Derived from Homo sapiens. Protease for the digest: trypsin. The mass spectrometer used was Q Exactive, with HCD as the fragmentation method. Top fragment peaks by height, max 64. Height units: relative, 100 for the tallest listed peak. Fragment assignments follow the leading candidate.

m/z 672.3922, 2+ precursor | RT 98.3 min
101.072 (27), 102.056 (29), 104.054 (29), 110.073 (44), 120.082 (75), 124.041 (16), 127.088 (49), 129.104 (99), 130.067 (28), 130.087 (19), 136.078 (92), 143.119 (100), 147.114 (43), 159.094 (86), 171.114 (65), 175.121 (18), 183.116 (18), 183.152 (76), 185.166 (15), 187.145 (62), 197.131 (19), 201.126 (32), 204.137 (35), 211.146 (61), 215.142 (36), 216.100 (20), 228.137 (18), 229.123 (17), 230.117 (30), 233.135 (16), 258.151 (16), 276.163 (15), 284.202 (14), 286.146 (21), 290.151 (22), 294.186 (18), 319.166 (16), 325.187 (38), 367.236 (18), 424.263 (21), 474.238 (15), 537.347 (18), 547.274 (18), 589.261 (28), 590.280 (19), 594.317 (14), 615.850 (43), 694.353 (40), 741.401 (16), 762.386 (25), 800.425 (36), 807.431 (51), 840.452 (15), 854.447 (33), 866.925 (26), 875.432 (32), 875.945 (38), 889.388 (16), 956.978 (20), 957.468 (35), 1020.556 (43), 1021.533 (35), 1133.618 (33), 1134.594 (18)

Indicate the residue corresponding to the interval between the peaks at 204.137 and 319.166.
The two peaks differ by 115.029; this matches aspartate (D), residue mass 115.027.

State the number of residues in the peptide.
Residues: 12.

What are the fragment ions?
102.056 imm. E, 120.082 imm. F, 129.104 y_1-H2O, 130.087 y_1-NH3, 147.114 y_1, 183.152 a_2, 204.137 y_2, 211.146 b_2, 319.166 y_3, 424.263 internal PLNV, 537.347 b_5, 547.274 y_5, 615.850 y_11++, 694.353 y_6, 807.431 y_7, 1020.556 y_9, 1133.618 y_10

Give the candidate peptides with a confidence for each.
IPLNVLFVEDGK [very high]

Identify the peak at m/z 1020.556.
Assignment for m/z 1020.556: y_9, i.e. the last 9 residues (NVLFVEDGK), charge 1+.

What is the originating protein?
AP-2 complex subunit beta (AP2B1, P63010), residues 820 to 831.

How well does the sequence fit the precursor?
Referenced to the computed m/z of 672.3821, the error is +15.0 ppm.